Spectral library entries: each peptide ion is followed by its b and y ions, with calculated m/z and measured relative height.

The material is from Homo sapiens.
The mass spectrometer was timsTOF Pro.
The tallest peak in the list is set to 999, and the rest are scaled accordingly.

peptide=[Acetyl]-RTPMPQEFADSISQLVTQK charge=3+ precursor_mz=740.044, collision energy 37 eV
475.2875	359	y4
502.2928	724	y9++
515.2448	694	b8++
608.2768	634	b10++
651.7928	999	b11++
803.4622	371	y7
872.4222	497	b15++
911.4562	227	y16++
916.5462	449	y8
972.4802	712	b17++
1003.5782	742	y9
1029.4822	431	b8
1189.6423	497	y11
1215.5463	568	b10
1302.5784	539	b11

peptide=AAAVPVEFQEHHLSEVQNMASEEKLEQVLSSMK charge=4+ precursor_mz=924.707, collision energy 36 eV
214.1186	531	b3
313.1870	999	b4
365.1853	165	y3
452.2173	462	y4
509.3082	523	b6
565.3014	785	y5
664.3698	317	y6
758.8808	627	b14++
913.4778	69	b9
921.4710	393	y8
1026.0110	779	y18++
1042.5204	620	b10

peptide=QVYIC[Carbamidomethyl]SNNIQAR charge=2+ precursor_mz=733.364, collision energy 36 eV
715.3846	495	y6
802.4166	999	y7
962.4473	324	y8
1075.5312	531	y9
1092.5143	504	b9
1238.5946	468	y10

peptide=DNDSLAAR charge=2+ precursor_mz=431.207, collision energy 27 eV
230.0771	322	b2
317.1932	389	y3
345.1041	182	b3
430.2773	585	y4
432.1361	386	b4
517.3093	343	y5
632.3362	999	y6
746.3792	371	y7

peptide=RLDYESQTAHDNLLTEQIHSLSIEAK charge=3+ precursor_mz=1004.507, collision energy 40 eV
385.2194	409	b3
658.7969	744	b11++
715.8184	557	b12++
747.4247	442	y7
772.3604	999	b13++
879.4263	335	b15++
884.4836	570	y8
892.4159	268	b7
974.5104	744	y17++
993.4636	329	b8
997.5677	724	y9
1064.5007	557	b9
1064.5189	523	b18++
1125.6262	396	y10
1233.1064	174	b21++

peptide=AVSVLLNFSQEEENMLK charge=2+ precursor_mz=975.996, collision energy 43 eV
470.2973	366	b5
505.2803	571	y4
583.3813	366	b6
634.3229	689	y5
697.4243	478	b7
763.3655	999	y6
892.4081	298	y7
1020.4666	472	y8
1107.4987	658	y9
1368.6100	261	y11
1481.6941	453	y12

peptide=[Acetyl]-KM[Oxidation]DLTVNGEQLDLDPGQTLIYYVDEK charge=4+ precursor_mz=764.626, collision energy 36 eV
318.1482	500	b2
490.2508	848	y4
653.3141	378	y5
713.3666	563	y12++
770.8801	436	y13++
816.3774	738	y6
929.4615	610	y7
1042.5455	412	y8
1098.5389	999	y19++
1143.5933	366	y9
1271.6519	436	y10